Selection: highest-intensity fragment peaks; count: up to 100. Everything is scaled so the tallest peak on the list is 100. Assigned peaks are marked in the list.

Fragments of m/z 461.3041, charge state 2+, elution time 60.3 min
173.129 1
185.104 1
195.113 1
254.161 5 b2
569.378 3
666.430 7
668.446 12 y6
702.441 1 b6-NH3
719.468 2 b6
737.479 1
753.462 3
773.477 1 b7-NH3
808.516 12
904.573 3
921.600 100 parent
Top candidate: PRPVLRAL 0.90
Modifications: none
Elemental formula: C42H76N14O9
Matched intensity: 79%
Bonds covered: 2 of 7
Protein match: ATP-dependent RNA helicase DDX24 (DDX24, Q9GZR7)
Location: 200-207
Protein's organism: Homo sapiens
Measured neutral mass: 920.594 Da
Order not fixed by the main ion series: P1-R2, P3-R6, A7-L8

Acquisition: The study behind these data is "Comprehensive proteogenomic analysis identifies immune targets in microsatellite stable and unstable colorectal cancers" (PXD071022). Sample source (organism): Homo sapiens. Sample details: material: primary tumor tissue (colon); clinical group: colorectal adenocarcinoma; extract: HLA class I peptides (W6/32 immunoprecipitation). The peptides were not produced by a protease digestion step. Instrument | Orbitrap Ascend.